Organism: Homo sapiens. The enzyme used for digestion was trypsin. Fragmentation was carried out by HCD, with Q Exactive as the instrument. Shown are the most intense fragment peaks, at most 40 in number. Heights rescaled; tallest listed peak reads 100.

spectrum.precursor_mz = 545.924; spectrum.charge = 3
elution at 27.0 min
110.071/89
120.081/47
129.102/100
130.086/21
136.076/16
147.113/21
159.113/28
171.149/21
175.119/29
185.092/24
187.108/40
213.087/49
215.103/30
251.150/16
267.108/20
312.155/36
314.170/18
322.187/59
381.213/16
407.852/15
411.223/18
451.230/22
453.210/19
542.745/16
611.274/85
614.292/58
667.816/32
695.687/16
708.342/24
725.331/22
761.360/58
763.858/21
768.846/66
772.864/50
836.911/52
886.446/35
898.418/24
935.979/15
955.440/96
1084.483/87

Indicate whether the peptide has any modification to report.
No.

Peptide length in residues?
Its length is 13 residues.

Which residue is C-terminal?
Residue: arginine (R).

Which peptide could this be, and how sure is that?
VSDLHEGHFYEFR
How sure: near certain, 99%

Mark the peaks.
110.071 is imm(H), 120.081 is imm(F), 136.076 is imm(Y), 159.113 is a2, 175.119 is y1, 187.108 is b2, 251.150 is internal LH, 267.108 is internal HE, 322.187 is y2, 451.230 is y3, 453.210 is internal SDLH, 542.745 is y8++, 611.274 is y9++, 614.292 is y4, 667.816 is y10++, 725.331 is y11++, 761.360 is y5, 768.846 is y12++, 898.418 is y6, 955.440 is y7, 1084.483 is y8